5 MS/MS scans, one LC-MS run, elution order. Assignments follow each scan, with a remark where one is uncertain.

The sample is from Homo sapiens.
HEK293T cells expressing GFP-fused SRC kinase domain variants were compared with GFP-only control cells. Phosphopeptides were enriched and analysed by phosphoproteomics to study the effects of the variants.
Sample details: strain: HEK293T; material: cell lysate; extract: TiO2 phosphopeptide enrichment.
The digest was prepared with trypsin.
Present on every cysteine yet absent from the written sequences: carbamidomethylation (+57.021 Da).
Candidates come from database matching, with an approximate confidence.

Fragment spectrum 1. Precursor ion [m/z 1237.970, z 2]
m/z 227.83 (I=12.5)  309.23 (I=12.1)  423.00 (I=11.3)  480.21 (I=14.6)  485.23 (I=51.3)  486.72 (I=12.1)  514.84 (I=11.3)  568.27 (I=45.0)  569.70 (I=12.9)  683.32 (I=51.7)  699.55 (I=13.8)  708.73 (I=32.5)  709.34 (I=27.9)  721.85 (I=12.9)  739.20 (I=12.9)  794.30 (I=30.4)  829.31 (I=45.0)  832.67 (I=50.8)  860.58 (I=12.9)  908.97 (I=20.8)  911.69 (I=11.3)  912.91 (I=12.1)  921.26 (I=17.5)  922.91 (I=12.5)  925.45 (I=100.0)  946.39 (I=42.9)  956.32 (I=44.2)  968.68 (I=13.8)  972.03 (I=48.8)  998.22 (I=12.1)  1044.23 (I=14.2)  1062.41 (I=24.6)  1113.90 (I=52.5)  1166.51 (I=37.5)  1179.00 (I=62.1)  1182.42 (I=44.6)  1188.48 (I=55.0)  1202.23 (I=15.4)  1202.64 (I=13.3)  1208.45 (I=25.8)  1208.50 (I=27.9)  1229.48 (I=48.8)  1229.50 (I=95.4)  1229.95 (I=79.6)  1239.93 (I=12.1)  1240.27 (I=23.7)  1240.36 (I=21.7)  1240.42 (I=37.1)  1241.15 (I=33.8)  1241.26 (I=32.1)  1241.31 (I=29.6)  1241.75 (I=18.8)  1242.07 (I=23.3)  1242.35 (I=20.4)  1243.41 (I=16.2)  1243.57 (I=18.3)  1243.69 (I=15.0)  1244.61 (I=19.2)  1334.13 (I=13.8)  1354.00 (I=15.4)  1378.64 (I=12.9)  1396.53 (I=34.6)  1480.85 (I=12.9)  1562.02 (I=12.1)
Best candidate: TPQASTY(ph)SYETSDLCY(ph)TAEK (confidence 30%); else TPQASTYSY(ph)ETSDLCY(ph)TAEK (confidence 10%); else TPQASTY(ph)SYETSDLCYT(ph)AEK (confidence 5%)
Positional isomers that this scan does not fully resolve.
Peak assignments, assuming the first:
m/z 227.83 (I=12.5)(unassigned)  309.23 (I=12.1)(unassigned)  423.00 (I=11.3)(unassigned)  480.21 (I=14.6)(unassigned)  485.23 (I=51.3)(b5)  486.72 (I=12.1)(unassigned)  514.84 (I=11.3)(unassigned)  568.27 (I=45.0)(b6-H2O)  569.70 (I=12.9)(unassigned)  683.32 (I=51.7)(unassigned)  699.55 (I=13.8)(unassigned)  708.73 (I=32.5)(unassigned)  709.34 (I=27.9)(unassigned)  721.85 (I=12.9)(unassigned)  739.20 (I=12.9)(unassigned)  794.30 (I=30.4)(unassigned)  829.31 (I=45.0)(b7)  832.67 (I=50.8)(unassigned)  860.58 (I=12.9)(unassigned)  908.97 (I=20.8)(unassigned)  911.69 (I=11.3)(unassigned)  912.91 (I=12.1)(unassigned)  921.26 (I=17.5)(unassigned)  922.91 (I=12.5)(unassigned)  925.45 (I=100.0)(unassigned)  946.39 (I=42.9)(y7-H2O)  956.32 (I=44.2)(unassigned)  968.68 (I=13.8)(unassigned)  972.03 (I=48.8)(unassigned)  998.22 (I=12.1)(unassigned)  1044.23 (I=14.2)(unassigned)  1062.41 (I=24.6)(unassigned)  1113.90 (I=52.5)(unassigned)  1166.51 (I=37.5)(unassigned)  1179.00 (I=62.1)(unassigned)  1182.42 (I=44.6)(unassigned)  1188.48 (I=55.0)(unassigned)  1202.23 (I=15.4)(unassigned)  1202.64 (I=13.3)(unassigned)  1208.45 (I=25.8)(b10)  1208.50 (I=27.9)(unassigned)  1229.48 (I=48.8)(p-NH3++)  1229.50 (I=95.4)(unassigned)  1229.95 (I=79.6)(unassigned)  1239.93 (I=12.1)(unassigned)  1240.27 (I=23.7)(unassigned)  1240.36 (I=21.7)(unassigned)  1240.42 (I=37.1)(unassigned)  1241.15 (I=33.8)(unassigned)  1241.26 (I=32.1)(unassigned)  1241.31 (I=29.6)(unassigned)  1241.75 (I=18.8)(unassigned)  1242.07 (I=23.3)(unassigned)  1242.35 (I=20.4)(unassigned)  1243.41 (I=16.2)(unassigned)  1243.57 (I=18.3)(unassigned)  1243.69 (I=15.0)(unassigned)  1244.61 (I=19.2)(unassigned)  1334.13 (I=13.8)(unassigned)  1354.00 (I=15.4)(unassigned)  1378.64 (I=12.9)(unassigned)  1396.53 (I=34.6)(b12)  1480.85 (I=12.9)(unassigned)  1562.02 (I=12.1)(unassigned)

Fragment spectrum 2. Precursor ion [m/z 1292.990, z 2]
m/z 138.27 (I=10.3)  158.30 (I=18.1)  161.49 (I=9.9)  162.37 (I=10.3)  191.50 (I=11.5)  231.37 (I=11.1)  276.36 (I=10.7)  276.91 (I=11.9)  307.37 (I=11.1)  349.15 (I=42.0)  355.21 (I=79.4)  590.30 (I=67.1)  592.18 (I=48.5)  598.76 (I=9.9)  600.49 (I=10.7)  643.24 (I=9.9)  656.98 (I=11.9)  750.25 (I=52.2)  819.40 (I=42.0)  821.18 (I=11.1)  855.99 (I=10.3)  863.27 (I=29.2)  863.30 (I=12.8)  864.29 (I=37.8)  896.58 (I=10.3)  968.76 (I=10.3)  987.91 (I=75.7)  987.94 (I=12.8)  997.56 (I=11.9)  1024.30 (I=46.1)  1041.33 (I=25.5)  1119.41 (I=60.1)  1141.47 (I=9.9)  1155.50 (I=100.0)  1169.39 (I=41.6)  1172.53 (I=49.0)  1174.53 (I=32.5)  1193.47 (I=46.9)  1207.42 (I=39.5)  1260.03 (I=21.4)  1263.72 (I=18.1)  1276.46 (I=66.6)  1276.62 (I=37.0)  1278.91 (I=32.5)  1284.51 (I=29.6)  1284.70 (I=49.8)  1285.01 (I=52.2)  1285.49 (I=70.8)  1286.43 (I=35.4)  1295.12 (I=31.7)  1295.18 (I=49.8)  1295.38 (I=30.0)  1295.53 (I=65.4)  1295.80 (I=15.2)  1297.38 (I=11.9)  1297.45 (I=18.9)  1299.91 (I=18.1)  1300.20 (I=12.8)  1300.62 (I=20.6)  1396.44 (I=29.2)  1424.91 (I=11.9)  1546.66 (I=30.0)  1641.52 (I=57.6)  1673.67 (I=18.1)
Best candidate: NSFY(ph)MGTCQDEPEQLDDWNR (confidence 90%)
PTMs: phosphorylation on Y4; Elemental formula: C105H150N29O42PS2; Bond coverage: 5 of 19
Peak assignments:
m/z 138.27 (I=10.3)(unassigned)  158.30 (I=18.1)(unassigned)  161.49 (I=9.9)(unassigned)  162.37 (I=10.3)(unassigned)  191.50 (I=11.5)(unassigned)  231.37 (I=11.1)(unassigned)  276.36 (I=10.7)(unassigned)  276.91 (I=11.9)(unassigned)  307.37 (I=11.1)(unassigned)  349.15 (I=42.0)(b3)  355.21 (I=79.4)(unassigned)  590.30 (I=67.1)(unassigned)  592.18 (I=48.5)(b4)  598.76 (I=9.9)(unassigned)  600.49 (I=10.7)(unassigned)  643.24 (I=9.9)(unassigned)  656.98 (I=11.9)(unassigned)  750.25 (I=52.2)(unassigned)  819.40 (I=42.0)(unassigned)  821.18 (I=11.1)(unassigned)  855.99 (I=10.3)(unassigned)  863.27 (I=29.2)(b7-H2O)  863.30 (I=12.8)(unassigned)  864.29 (I=37.8)(unassigned)  896.58 (I=10.3)(unassigned)  968.76 (I=10.3)(unassigned)  987.91 (I=75.7)(unassigned)  987.94 (I=12.8)(unassigned)  997.56 (I=11.9)(unassigned)  1024.30 (I=46.1)(b8-NH3)  1041.33 (I=25.5)(b8)  1119.41 (I=60.1)(unassigned)  1141.47 (I=9.9)(unassigned)  1155.50 (I=100.0)(y9-NH3)  1169.39 (I=41.6)(b9)  1172.53 (I=49.0)(y9)  1174.53 (I=32.5)(unassigned)  1193.47 (I=46.9)(unassigned)  1207.42 (I=39.5)(unassigned)  1260.03 (I=21.4)(unassigned)  1263.72 (I=18.1)(unassigned)  1276.46 (I=66.6)(unassigned)  1276.62 (I=37.0)(unassigned)  1278.91 (I=32.5)(unassigned)  1284.51 (I=29.6)(unassigned)  1284.70 (I=49.8)(unassigned)  1285.01 (I=52.2)(unassigned)  1285.49 (I=70.8)(unassigned)  1286.43 (I=35.4)(unassigned)  1295.12 (I=31.7)(unassigned)  1295.18 (I=49.8)(unassigned)  1295.38 (I=30.0)(unassigned)  1295.53 (I=65.4)(unassigned)  1295.80 (I=15.2)(unassigned)  1297.38 (I=11.9)(unassigned)  1297.45 (I=18.9)(unassigned)  1299.91 (I=18.1)(unassigned)  1300.20 (I=12.8)(unassigned)  1300.62 (I=20.6)(unassigned)  1396.44 (I=29.2)(b11-NH3)  1424.91 (I=11.9)(unassigned)  1546.66 (I=30.0)(unassigned)  1641.52 (I=57.6)(unassigned)  1673.67 (I=18.1)(unassigned)

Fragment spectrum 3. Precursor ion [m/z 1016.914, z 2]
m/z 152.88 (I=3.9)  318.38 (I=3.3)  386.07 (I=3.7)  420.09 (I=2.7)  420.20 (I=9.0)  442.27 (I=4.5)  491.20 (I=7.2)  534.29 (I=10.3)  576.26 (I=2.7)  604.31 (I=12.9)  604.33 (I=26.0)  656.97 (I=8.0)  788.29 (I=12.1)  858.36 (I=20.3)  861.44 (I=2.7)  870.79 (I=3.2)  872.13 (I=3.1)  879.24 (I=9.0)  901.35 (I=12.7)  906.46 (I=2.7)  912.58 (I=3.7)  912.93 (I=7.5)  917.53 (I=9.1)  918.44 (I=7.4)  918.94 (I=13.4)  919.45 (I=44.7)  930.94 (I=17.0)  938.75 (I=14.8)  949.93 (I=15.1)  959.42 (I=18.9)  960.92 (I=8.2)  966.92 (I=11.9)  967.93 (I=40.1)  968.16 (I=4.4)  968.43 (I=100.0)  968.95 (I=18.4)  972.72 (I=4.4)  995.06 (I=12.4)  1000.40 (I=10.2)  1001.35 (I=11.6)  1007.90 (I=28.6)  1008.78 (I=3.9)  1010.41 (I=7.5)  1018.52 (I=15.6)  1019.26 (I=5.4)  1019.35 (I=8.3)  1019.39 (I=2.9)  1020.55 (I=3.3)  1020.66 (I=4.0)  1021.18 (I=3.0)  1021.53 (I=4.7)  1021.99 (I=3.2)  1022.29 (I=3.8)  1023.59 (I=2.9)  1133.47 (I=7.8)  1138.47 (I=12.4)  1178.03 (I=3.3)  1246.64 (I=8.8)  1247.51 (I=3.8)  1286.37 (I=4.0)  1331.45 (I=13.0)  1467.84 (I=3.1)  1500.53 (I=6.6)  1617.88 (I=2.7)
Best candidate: HS(ph)NSNS(ph)VDDTIVALNMR (confidence 50%); else HSNS(ph)NS(ph)VDDTIVALNMR (confidence 20%); else HS(ph)NS(ph)NSVDDTIVALNMR (confidence 15%)
Positional isomers that this scan does not fully resolve.
Peak assignments, assuming the first:
m/z 152.88 (I=3.9)(unassigned)  318.38 (I=3.3)(unassigned)  386.07 (I=3.7)(unassigned)  420.09 (I=2.7)(unassigned)  420.20 (I=9.0)(y3)  442.27 (I=4.5)(unassigned)  491.20 (I=7.2)(unassigned)  534.29 (I=10.3)(unassigned)  576.26 (I=2.7)(unassigned)  604.31 (I=12.9)(unassigned)  604.33 (I=26.0)(y5)  656.97 (I=8.0)(unassigned)  788.29 (I=12.1)(unassigned)  858.36 (I=20.3)(unassigned)  861.44 (I=2.7)(unassigned)  870.79 (I=3.2)(unassigned)  872.13 (I=3.1)(unassigned)  879.24 (I=9.0)(unassigned)  901.35 (I=12.7)(unassigned)  906.46 (I=2.7)(unassigned)  912.58 (I=3.7)(unassigned)  912.93 (I=7.5)(unassigned)  917.53 (I=9.1)(unassigned)  918.44 (I=7.4)(unassigned)  918.94 (I=13.4)(unassigned)  919.45 (I=44.7)(unassigned)  930.94 (I=17.0)(unassigned)  938.75 (I=14.8)(unassigned)  949.93 (I=15.1)(unassigned)  959.42 (I=18.9)(unassigned)  960.92 (I=8.2)(unassigned)  966.92 (I=11.9)(unassigned)  967.93 (I=40.1)(p-H3PO4++)  968.16 (I=4.4)(unassigned)  968.43 (I=100.0)(unassigned)  968.95 (I=18.4)(unassigned)  972.72 (I=4.4)(unassigned)  995.06 (I=12.4)(unassigned)  1000.40 (I=10.2)(unassigned)  1001.35 (I=11.6)(unassigned)  1007.90 (I=28.6)(p-H2O++)  1008.78 (I=3.9)(unassigned)  1010.41 (I=7.5)(unassigned)  1018.52 (I=15.6)(unassigned)  1019.26 (I=5.4)(unassigned)  1019.35 (I=8.3)(unassigned)  1019.39 (I=2.9)(unassigned)  1020.55 (I=3.3)(unassigned)  1020.66 (I=4.0)(unassigned)  1021.18 (I=3.0)(unassigned)  1021.53 (I=4.7)(unassigned)  1021.99 (I=3.2)(unassigned)  1022.29 (I=3.8)(unassigned)  1023.59 (I=2.9)(unassigned)  1133.47 (I=7.8)(unassigned)  1138.47 (I=12.4)(unassigned)  1178.03 (I=3.3)(unassigned)  1246.64 (I=8.8)(y11)  1247.51 (I=3.8)(unassigned)  1286.37 (I=4.0)(unassigned)  1331.45 (I=13.0)(unassigned)  1467.84 (I=3.1)(unassigned)  1500.53 (I=6.6)(b13)  1617.88 (I=2.7)(unassigned)

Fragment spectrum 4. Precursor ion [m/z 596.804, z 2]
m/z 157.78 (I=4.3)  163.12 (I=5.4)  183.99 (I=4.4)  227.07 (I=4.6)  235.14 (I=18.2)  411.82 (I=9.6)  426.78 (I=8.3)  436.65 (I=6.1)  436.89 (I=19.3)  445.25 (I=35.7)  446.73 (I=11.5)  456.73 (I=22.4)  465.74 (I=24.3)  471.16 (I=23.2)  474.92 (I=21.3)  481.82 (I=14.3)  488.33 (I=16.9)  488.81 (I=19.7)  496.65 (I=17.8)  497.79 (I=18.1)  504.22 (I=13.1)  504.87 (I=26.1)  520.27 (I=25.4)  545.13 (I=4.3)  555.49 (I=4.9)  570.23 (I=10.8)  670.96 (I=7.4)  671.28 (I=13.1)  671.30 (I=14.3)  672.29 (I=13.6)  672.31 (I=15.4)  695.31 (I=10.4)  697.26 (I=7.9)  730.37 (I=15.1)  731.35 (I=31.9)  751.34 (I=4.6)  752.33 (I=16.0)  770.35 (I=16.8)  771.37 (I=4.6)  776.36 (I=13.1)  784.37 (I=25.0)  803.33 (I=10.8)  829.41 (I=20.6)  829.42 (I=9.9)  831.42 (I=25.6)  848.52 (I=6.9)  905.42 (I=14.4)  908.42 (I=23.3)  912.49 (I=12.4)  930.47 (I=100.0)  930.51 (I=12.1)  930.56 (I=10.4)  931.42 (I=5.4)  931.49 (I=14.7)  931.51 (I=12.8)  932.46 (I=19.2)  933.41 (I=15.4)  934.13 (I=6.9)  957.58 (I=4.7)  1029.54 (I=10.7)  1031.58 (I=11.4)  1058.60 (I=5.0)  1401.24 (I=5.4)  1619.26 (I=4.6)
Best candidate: YVTVY(ph)NLIK (confidence 90%)
PTMs: phosphorylation on Y5; Elemental formula: C54H86N11O17P; Bond coverage: 4 of 8
Peak assignments:
m/z 157.78 (I=4.3)(unassigned)  163.12 (I=5.4)(unassigned)  183.99 (I=4.4)(unassigned)  227.07 (I=4.6)(unassigned)  235.14 (I=18.2)(a2)  411.82 (I=9.6)(unassigned)  426.78 (I=8.3)(unassigned)  436.65 (I=6.1)(unassigned)  436.89 (I=19.3)(unassigned)  445.25 (I=35.7)(b4-H2O)  446.73 (I=11.5)(unassigned)  456.73 (I=22.4)(y7-H2O++)  465.74 (I=24.3)(y7++)  471.16 (I=23.2)(internal Y(ph)NL)  474.92 (I=21.3)(unassigned)  481.82 (I=14.3)(unassigned)  488.33 (I=16.9)(unassigned)  488.81 (I=19.7)(unassigned)  496.65 (I=17.8)(unassigned)  497.79 (I=18.1)(unassigned)  504.22 (I=13.1)(unassigned)  504.87 (I=26.1)(unassigned)  520.27 (I=25.4)(unassigned)  545.13 (I=4.3)(unassigned)  555.49 (I=4.9)(unassigned)  570.23 (I=10.8)(internal VY(ph)NL)  670.96 (I=7.4)(unassigned)  671.28 (I=13.1)(unassigned)  671.30 (I=14.3)(unassigned)  672.29 (I=13.6)(unassigned)  672.31 (I=15.4)(unassigned)  695.31 (I=10.4)(unassigned)  697.26 (I=7.9)(unassigned)  730.37 (I=15.1)(unassigned)  731.35 (I=31.9)(unassigned)  751.34 (I=4.6)(unassigned)  752.33 (I=16.0)(unassigned)  770.35 (I=16.8)(unassigned)  771.37 (I=4.6)(unassigned)  776.36 (I=13.1)(unassigned)  784.37 (I=25.0)(unassigned)  803.33 (I=10.8)(unassigned)  829.41 (I=20.6)(unassigned)  829.42 (I=9.9)(y6)  831.42 (I=25.6)(unassigned)  848.52 (I=6.9)(unassigned)  905.42 (I=14.4)(a7)  908.42 (I=23.3)(unassigned)  912.49 (I=12.4)(unassigned)  930.47 (I=100.0)(y7)  930.51 (I=12.1)(unassigned)  930.56 (I=10.4)(unassigned)  931.42 (I=5.4)(unassigned)  931.49 (I=14.7)(unassigned)  931.51 (I=12.8)(unassigned)  932.46 (I=19.2)(unassigned)  933.41 (I=15.4)(b7)  934.13 (I=6.9)(unassigned)  957.58 (I=4.7)(unassigned)  1029.54 (I=10.7)(y8)  1031.58 (I=11.4)(unassigned)  1058.60 (I=5.0)(unassigned)  1401.24 (I=5.4)(unassigned)  1619.26 (I=4.6)(unassigned)

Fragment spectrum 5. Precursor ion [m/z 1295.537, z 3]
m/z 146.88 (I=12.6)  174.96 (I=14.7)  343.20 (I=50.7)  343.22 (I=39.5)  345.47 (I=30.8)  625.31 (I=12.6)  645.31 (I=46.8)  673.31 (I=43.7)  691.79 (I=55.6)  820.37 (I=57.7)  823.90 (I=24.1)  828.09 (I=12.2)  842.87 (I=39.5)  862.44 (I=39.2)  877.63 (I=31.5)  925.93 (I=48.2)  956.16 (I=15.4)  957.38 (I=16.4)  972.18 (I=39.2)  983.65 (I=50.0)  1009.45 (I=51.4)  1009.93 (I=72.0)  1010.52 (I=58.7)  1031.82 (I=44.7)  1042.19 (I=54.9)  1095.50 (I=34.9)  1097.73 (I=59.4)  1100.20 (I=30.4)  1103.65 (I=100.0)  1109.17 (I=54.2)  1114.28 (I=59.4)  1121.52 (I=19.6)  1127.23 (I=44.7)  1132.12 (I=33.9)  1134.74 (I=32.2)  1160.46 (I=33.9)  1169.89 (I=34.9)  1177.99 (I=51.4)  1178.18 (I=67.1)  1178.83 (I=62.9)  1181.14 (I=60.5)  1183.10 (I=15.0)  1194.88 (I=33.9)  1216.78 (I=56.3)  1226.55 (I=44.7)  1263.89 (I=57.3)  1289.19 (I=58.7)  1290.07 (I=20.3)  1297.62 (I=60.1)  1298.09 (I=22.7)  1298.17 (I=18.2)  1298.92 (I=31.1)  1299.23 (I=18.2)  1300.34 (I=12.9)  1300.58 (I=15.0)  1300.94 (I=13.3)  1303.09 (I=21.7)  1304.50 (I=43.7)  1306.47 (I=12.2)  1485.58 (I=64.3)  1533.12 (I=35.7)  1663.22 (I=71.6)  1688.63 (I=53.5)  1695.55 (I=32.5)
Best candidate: DTLDDLFPNEDEQS(ph)PAPS(ph)PGGGDVSGQHGGYEIPAR (confidence 30%); else DTLDDLFPNEDEQS(ph)PAPSPGGGDVS(ph)GQHGGYEIPAR (confidence 25%)
Positional isomers that this scan does not fully resolve.
Peak assignments, assuming the first:
m/z 146.88 (I=12.6)(unassigned)  174.96 (I=14.7)(unassigned)  343.20 (I=50.7)(y3)  343.22 (I=39.5)(unassigned)  345.47 (I=30.8)(unassigned)  625.31 (I=12.6)(unassigned)  645.31 (I=46.8)(a6)  673.31 (I=43.7)(b6)  691.79 (I=55.6)(unassigned)  820.37 (I=57.7)(b7)  823.90 (I=24.1)(unassigned)  828.09 (I=12.2)(unassigned)  842.87 (I=39.5)(unassigned)  862.44 (I=39.2)(y8)  877.63 (I=31.5)(unassigned)  925.93 (I=48.2)(unassigned)  956.16 (I=15.4)(unassigned)  957.38 (I=16.4)(unassigned)  972.18 (I=39.2)(unassigned)  983.65 (I=50.0)(unassigned)  1009.45 (I=51.4)(y20++)  1009.93 (I=72.0)(unassigned)  1010.52 (I=58.7)(unassigned)  1031.82 (I=44.7)(unassigned)  1042.19 (I=54.9)(unassigned)  1095.50 (I=34.9)(unassigned)  1097.73 (I=59.4)(unassigned)  1100.20 (I=30.4)(unassigned)  1103.65 (I=100.0)(unassigned)  1109.17 (I=54.2)(unassigned)  1114.28 (I=59.4)(unassigned)  1121.52 (I=19.6)(unassigned)  1127.23 (I=44.7)(unassigned)  1132.12 (I=33.9)(unassigned)  1134.74 (I=32.2)(unassigned)  1160.46 (I=33.9)(unassigned)  1169.89 (I=34.9)(unassigned)  1177.99 (I=51.4)(unassigned)  1178.18 (I=67.1)(unassigned)  1178.83 (I=62.9)(unassigned)  1181.14 (I=60.5)(unassigned)  1183.10 (I=15.0)(unassigned)  1194.88 (I=33.9)(unassigned)  1216.78 (I=56.3)(unassigned)  1226.55 (I=44.7)(unassigned)  1263.89 (I=57.3)(unassigned)  1289.19 (I=58.7)(unassigned)  1290.07 (I=20.3)(unassigned)  1297.62 (I=60.1)(unassigned)  1298.09 (I=22.7)(unassigned)  1298.17 (I=18.2)(unassigned)  1298.92 (I=31.1)(unassigned)  1299.23 (I=18.2)(unassigned)  1300.34 (I=12.9)(unassigned)  1300.58 (I=15.0)(unassigned)  1300.94 (I=13.3)(unassigned)  1303.09 (I=21.7)(unassigned)  1304.50 (I=43.7)(unassigned)  1306.47 (I=12.2)(unassigned)  1485.58 (I=64.3)(unassigned)  1533.12 (I=35.7)(y29++)  1663.22 (I=71.6)(y31++)  1688.63 (I=53.5)(unassigned)  1695.55 (I=32.5)(unassigned)